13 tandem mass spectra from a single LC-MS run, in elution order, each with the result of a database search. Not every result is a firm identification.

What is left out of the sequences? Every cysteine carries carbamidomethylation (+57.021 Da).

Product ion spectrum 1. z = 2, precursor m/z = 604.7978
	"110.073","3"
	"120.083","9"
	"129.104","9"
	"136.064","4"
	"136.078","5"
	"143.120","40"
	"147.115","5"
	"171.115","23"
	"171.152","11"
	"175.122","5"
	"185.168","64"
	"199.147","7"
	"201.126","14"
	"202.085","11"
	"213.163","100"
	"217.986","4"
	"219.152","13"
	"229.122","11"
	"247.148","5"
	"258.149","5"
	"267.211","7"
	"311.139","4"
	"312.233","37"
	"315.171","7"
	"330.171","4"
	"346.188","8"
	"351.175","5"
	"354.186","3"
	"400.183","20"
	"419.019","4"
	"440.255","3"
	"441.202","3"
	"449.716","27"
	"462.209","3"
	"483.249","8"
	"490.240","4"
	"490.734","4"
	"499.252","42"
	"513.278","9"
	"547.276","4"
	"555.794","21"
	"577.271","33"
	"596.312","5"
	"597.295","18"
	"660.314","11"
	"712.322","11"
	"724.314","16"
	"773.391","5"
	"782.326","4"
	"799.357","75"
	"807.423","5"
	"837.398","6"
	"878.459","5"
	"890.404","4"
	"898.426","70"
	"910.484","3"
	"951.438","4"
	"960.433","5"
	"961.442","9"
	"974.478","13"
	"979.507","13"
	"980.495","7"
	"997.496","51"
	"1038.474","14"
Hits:
* AVSNIM[Oxidation]PEGM[Oxidation]K (0.99)
Modifications: oxidation on M6 and oxidation on M10
Backbone bonds with an ion: 7 of 10
Order not fixed by the main ion series: A1-V2, P7-E8, G9-M10
Assigned peaks: y1+ (147.115); y3+ (351.175); y5+ (577.271); y6+ (724.314); y7+ (837.398); y8+ (951.438); y9+ (1038.474); b2+ (171.115); b3+ (258.149); y1-H2O+ (129.104); y4-H2O+ (462.209); y5-CH4SO+ (513.278); y6-CH4SO+ (660.314); y9-CH4SO+ (974.478); b4-H2O+ (354.186); a2+ (143.120)
Further peaks fit a co-eluting peptide: VLVVSDNHGNR, 2+, precursor 605.33. Ions: y1+ (175.122); b2+ (213.163); b3+ (312.233); y3+ (346.188); y4+ (483.249); y5+ (597.295); y6+ (712.322); y7+ (799.357); y8+ (898.426); y9+ (997.496)

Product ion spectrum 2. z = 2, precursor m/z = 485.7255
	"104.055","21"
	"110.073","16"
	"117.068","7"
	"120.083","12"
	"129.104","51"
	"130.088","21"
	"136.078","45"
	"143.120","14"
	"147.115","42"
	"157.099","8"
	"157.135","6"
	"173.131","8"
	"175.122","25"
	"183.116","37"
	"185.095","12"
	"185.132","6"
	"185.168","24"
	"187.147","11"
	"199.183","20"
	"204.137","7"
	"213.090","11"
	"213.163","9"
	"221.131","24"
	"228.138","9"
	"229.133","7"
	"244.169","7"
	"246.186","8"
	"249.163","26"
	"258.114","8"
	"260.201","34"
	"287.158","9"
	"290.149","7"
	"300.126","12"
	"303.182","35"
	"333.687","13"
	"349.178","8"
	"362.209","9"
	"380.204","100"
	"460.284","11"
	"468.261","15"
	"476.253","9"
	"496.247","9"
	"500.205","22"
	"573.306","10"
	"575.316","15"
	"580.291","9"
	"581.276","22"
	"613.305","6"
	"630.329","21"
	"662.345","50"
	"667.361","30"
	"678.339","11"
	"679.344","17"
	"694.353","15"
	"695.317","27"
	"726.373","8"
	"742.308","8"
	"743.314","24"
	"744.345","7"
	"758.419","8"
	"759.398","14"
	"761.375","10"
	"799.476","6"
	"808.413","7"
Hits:
* M[Oxidation]NNVFSDK (0.90)
Modifications: oxidation on M1
Backbone bonds with an ion: 3 of 7
Order not fixed by the main ion series: M1-V4, S6-D7
Assigned peaks: y1+ (147.115); y3+ (349.178); y4+ (496.247); y1-NH3+ (130.088); Imm-M (104.055); Imm-F (120.083)

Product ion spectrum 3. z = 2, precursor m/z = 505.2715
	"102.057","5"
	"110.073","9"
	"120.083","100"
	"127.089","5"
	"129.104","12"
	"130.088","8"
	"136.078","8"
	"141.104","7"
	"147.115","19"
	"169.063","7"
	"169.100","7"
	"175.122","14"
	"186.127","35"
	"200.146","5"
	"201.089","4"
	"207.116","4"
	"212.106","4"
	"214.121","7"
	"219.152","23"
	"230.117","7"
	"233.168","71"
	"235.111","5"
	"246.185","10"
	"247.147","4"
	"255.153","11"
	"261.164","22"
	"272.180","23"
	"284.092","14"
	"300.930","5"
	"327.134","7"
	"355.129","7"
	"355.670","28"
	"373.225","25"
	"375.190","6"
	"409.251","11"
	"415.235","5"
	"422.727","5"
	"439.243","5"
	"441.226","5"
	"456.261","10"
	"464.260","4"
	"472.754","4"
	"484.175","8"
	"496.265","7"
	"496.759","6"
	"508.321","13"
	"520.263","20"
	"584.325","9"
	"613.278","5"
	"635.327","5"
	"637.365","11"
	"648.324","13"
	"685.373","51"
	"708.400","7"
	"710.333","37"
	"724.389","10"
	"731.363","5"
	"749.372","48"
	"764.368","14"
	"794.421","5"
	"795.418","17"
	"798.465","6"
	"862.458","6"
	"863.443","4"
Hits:
* FLTQM[Oxidation]PTR (0.90)
Modifications: oxidation on M5
Backbone bonds with an ion: 6 of 7
Order not fixed by the main ion series: P6-T7
Assigned peaks: y1+ (175.122); y3+ (373.225); y4+ (520.263); y5+ (648.324); y6+ (749.372); y6++ (375.190); y7+ (862.458); b2+ (261.164); y4-CH4SO+ (456.261); y5-CH4SO+ (584.325); y6-CH4SO+ (685.373); y6-H2O+ (731.363); y7-CH4SO+ (798.465); y7-H2O++ (422.727); a2+ (233.168); parent-H2O++ (496.265); parent-NH3++ (496.759); Imm-F (120.083)
Further peaks fit a co-eluting peptide: EGDAEVYVK, 2+, precursor 505.25. Ions: y1+ (147.115); y2+ (246.185); y3+ (409.251); y4+ (508.321); y5+ (637.365); y6+ (708.400)

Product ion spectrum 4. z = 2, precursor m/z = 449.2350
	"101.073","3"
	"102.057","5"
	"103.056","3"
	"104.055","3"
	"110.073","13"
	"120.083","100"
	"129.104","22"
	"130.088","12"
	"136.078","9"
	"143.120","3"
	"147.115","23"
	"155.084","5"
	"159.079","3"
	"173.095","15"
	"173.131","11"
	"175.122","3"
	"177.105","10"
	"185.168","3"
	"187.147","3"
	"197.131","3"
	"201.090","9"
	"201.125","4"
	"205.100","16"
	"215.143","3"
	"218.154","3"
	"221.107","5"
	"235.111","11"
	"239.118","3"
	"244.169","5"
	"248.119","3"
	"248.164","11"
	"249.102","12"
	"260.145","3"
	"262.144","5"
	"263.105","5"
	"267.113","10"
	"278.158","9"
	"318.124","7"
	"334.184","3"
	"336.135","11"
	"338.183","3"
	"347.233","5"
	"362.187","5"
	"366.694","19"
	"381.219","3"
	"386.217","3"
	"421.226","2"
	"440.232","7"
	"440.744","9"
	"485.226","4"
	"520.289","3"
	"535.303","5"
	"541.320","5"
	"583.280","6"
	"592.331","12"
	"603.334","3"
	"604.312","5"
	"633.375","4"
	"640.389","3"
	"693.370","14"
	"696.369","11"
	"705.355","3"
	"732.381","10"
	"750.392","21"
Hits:
* FGTGGMVTK (0.85)
Modifications: none
Backbone bonds with an ion: 6 of 8
Order not fixed by the main ion series: T3-G4, G5-M6
Assigned peaks: y1+ (147.115); y2+ (248.164); y3+ (347.233); y5+ (535.303); y7+ (693.370); y8+ (750.392); b2+ (205.100); y1-H2O+ (129.104); y1-NH3+ (130.088); y7-H2O++ (338.183); y8-H2O+ (732.381); y8-H2O++ (366.694); a2+ (177.105); a3+ (278.158); parent-H2O++ (440.232); GT internal (159.079); VT-CO internal (173.131); VT internal (201.125); Imm-M (104.055); Imm-F (120.083)

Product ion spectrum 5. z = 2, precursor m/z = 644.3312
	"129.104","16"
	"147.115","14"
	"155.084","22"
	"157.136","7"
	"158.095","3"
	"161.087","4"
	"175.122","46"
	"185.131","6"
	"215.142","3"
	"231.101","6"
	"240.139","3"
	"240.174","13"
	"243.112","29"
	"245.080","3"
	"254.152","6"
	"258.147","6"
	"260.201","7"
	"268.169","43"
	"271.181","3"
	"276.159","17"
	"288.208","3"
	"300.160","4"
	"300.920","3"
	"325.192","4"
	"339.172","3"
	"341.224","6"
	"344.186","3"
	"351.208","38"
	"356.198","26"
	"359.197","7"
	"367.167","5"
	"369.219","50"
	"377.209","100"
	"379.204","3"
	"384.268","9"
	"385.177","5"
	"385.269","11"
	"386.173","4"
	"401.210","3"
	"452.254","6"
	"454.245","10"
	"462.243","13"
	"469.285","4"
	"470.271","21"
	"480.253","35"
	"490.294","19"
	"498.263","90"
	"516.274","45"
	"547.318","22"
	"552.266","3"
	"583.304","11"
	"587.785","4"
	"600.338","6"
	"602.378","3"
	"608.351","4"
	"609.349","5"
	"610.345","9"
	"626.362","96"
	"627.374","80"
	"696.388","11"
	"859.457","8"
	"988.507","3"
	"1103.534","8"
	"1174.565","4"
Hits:
* IADEYIEAHAR (0.90)
Modifications: none
Backbone bonds with an ion: 7 of 10
Order not fixed by the main ion series: E7-A10
Assigned peaks: y1+ (175.122); y5+ (583.304); y6+ (696.388); y7+ (859.457); y8+ (988.507); y9+ (1103.534); y9++ (552.266); y10+ (1174.565); y10++ (587.785); b2+ (185.131); b3+ (300.160); y1-NH3+ (158.095); a2+ (157.136)

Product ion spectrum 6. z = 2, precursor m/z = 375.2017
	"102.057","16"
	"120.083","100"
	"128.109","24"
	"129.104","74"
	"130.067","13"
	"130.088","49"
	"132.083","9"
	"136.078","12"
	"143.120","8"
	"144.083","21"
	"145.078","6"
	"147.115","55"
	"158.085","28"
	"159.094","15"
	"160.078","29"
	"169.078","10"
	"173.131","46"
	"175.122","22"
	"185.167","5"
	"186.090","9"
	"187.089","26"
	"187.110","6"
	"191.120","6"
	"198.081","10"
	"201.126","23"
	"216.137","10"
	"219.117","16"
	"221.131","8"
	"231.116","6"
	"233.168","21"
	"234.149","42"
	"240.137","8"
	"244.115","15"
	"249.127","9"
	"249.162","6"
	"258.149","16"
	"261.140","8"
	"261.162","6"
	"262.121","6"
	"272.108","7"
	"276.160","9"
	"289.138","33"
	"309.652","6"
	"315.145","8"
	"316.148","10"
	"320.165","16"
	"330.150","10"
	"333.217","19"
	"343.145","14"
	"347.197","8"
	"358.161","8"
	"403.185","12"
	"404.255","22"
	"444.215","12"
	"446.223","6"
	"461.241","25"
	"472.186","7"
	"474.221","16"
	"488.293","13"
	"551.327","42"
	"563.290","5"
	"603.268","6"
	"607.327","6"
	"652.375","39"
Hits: unassigned

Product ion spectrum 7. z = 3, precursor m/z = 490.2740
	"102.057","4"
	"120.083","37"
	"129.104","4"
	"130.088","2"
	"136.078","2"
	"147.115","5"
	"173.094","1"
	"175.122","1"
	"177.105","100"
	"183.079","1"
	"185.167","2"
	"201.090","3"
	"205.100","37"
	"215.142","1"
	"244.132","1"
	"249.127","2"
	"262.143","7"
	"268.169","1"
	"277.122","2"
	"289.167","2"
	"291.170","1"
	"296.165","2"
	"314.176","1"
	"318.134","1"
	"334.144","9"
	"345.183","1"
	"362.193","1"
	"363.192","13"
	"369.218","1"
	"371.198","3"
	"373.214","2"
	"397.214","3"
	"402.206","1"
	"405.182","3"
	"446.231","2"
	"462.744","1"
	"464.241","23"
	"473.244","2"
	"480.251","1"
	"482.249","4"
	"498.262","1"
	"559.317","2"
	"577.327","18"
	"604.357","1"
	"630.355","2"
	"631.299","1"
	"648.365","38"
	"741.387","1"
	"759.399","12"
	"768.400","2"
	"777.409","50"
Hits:
* GGM[Oxidation]VTTHGIIIPEK (0.60)
Assigned peaks: y1+ (147.115); y3+ (373.214); y11++ (604.357); y1-NH3+ (130.088)

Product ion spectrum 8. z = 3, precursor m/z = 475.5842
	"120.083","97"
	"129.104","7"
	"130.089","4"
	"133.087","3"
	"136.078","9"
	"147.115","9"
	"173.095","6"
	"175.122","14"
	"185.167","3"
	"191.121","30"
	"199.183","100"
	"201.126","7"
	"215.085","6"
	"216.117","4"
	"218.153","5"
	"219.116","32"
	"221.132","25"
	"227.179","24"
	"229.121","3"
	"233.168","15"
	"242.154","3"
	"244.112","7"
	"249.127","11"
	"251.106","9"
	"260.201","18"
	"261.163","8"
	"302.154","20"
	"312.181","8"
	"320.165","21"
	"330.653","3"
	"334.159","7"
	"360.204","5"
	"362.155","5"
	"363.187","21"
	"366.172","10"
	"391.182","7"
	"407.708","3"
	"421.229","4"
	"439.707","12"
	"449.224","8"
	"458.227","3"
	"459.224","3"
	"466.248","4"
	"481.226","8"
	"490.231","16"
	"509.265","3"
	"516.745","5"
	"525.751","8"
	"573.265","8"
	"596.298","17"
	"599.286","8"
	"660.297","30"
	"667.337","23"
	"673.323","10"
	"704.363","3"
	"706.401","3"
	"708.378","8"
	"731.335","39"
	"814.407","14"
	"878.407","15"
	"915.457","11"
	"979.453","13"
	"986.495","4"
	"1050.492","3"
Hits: unknown

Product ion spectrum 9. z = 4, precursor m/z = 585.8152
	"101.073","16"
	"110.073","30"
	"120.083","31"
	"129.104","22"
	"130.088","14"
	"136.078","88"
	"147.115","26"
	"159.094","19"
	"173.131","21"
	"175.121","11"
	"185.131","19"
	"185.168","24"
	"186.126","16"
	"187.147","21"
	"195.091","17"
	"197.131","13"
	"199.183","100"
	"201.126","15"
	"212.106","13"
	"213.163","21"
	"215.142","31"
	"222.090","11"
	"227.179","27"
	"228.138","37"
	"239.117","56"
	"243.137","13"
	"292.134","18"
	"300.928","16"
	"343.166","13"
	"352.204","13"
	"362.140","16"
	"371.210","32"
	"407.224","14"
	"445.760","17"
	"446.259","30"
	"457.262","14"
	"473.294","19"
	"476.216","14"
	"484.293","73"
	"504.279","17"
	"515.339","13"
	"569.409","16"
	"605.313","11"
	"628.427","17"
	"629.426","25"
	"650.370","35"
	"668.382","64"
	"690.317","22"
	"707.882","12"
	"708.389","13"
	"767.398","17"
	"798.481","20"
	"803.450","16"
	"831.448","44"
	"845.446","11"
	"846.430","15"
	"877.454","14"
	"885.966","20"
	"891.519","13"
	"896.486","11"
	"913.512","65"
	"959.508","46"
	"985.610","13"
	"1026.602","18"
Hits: unidentified

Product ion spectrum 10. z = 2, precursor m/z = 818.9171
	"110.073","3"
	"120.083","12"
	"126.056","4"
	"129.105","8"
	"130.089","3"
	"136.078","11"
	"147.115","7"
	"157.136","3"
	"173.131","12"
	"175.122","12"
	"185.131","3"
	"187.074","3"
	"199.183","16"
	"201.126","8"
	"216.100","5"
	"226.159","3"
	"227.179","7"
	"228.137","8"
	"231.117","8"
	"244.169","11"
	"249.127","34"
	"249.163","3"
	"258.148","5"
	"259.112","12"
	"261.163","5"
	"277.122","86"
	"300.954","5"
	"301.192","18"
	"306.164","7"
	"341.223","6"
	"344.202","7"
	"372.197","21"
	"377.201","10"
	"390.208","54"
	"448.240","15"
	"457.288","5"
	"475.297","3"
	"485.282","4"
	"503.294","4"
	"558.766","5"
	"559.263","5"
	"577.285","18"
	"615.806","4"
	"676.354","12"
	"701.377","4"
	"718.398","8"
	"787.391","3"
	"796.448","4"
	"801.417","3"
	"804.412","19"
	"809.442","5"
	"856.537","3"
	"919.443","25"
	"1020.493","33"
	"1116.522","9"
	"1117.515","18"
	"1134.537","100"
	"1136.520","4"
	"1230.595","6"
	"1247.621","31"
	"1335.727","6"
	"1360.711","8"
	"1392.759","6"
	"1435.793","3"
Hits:
* EFLINTDQVEAAMR (0.99)
Modifications: none
Backbone bonds with an ion: 12 of 13
Order not fixed by the main ion series: E1-F2
Assigned peaks: y1+ (175.122); y2+ (306.164); y3+ (377.201); y4+ (448.240); y5+ (577.285); y6+ (676.354); y7+ (804.412); y8+ (919.443); y9+ (1020.493); y10+ (1134.537); y11+ (1247.621); y12+ (1360.711); b2+ (277.122); b3+ (390.208); b4+ (503.294); y7-NH3+ (787.391); y10-H2O+ (1116.522); y10-NH3+ (1117.515); y10-H2O++ (558.766); y11-NH3+ (1230.595); y11-NH3++ (615.806); b2-H2O+ (259.112); b3-H2O+ (372.197); b4-H2O+ (485.282); a2+ (249.127); a4+ (475.297); LI-CO internal (199.183); NT internal (216.100); LI internal (227.179); IN internal (228.137); FL internal (261.163); LIN internal (341.223); Imm-F (120.083); y10-H2O++ isotope (559.263)

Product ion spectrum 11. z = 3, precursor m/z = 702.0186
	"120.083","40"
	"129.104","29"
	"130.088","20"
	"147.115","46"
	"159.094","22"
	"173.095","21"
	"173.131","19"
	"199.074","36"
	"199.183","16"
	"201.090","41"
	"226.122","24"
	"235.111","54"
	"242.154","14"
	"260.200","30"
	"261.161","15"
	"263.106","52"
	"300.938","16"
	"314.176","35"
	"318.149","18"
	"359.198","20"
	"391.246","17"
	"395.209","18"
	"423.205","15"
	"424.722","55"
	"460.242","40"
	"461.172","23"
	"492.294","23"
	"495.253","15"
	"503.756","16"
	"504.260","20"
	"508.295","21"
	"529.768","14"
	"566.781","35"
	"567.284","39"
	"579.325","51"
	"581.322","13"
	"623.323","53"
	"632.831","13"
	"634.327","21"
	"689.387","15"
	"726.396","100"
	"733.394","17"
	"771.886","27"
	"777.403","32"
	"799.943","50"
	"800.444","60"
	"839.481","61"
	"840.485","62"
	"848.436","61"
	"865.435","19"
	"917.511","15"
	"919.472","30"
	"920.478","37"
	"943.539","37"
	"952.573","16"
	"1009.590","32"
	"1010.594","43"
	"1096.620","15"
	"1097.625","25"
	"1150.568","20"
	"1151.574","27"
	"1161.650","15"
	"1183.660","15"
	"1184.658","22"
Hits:
* DFLWGGALAAHQFEGGWNK (0.60)
Assigned peaks: y1+ (147.115); y4+ (504.260); y15++ (771.886); b2+ (263.106); y1-NH3+ (130.088); a2+ (235.111); Imm-F (120.083); Imm-W (159.094)

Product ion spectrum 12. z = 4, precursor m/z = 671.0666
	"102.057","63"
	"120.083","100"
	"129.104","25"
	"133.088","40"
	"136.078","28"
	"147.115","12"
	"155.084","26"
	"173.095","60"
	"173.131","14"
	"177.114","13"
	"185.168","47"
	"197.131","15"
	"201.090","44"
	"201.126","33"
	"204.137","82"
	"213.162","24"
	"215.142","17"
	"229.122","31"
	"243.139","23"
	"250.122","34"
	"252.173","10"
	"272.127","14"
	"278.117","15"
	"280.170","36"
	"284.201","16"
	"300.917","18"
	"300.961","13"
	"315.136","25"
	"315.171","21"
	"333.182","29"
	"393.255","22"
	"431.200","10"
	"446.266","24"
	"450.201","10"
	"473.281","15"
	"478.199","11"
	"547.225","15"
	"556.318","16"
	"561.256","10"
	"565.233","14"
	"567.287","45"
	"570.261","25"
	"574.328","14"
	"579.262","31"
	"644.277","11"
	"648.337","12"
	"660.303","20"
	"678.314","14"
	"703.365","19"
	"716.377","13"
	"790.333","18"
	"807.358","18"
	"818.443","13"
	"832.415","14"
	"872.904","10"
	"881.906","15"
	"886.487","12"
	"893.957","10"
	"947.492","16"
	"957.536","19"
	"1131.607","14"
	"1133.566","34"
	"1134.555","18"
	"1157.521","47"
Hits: none found

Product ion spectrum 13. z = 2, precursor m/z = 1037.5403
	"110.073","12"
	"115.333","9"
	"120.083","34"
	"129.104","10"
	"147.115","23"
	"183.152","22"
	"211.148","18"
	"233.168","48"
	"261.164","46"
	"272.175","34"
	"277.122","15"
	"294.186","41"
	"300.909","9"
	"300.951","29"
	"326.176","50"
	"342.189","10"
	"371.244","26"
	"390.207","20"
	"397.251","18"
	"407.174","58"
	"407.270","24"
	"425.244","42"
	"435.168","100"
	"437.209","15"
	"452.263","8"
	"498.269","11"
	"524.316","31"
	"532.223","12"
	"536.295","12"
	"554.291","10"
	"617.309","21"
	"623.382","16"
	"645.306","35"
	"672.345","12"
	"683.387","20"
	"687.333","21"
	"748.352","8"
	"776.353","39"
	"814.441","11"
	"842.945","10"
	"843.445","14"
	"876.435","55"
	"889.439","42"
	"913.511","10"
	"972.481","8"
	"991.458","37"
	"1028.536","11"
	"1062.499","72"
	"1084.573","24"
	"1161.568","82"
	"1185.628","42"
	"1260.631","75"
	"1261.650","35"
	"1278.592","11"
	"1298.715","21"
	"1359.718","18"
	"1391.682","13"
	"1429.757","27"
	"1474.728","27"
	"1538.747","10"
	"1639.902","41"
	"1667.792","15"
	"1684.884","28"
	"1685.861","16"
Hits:
* [Gln->pyro-Glu]-QADHPIMITGGSSIFELFK (0.99)
Modifications: cyclisation to pyroglutamate on the N-terminus
Backbone bonds with an ion: 12 of 18
Order not fixed by the main ion series: Q1-H4, G10-S13
Assigned peaks: y1+ (147.115); y2+ (294.186); y3+ (407.270); y5+ (683.387); y10+ (1084.573); y11+ (1185.628); y12+ (1298.715); y13+ (1429.757); y15+ (1639.902); b4+ (435.168); b5+ (532.223); b6+ (645.306); b7+ (776.353); b8+ (889.439); b13+ (1278.592); b14+ (1391.682); b15+ (1538.747); b16+ (1667.792); y1-H2O+ (129.104); b9-H2O+ (972.481); b14-H2O++ (687.333); a4+ (407.174); a6+ (617.309); a7+ (748.352); parent-H2O++ (1028.536); PIM internal (342.189); Imm-H (110.073); Imm-F (120.083)
Further peaks fit a co-eluting peptide: FLEPIDVVVADGFGEDVPR, 2+, precursor 1037.55. Ions: b2+ (261.164); y2+ (272.175); y3+ (371.244); b3+ (390.207); y6+ (672.345); b7+ (814.441); y8+ (876.435); b8+ (913.511); y9+ (991.458); y10+ (1062.499); y11+ (1161.568); y12+ (1260.631); y14+ (1474.728); y16+ (1684.884)

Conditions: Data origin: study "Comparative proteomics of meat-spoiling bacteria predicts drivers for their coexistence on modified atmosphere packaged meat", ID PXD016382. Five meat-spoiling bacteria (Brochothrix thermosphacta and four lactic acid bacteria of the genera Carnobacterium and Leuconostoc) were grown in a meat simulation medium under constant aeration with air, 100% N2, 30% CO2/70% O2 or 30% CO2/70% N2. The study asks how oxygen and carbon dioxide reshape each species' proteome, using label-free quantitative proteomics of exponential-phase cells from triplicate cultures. Sample details: material: bacterial cells; medium: meat simulation medium; time: exponential growth phase. The proteins underwent trypsin digestion. Tandem mass spectra were obtained on Q Exactive HF-X by means of HCD fragmentation.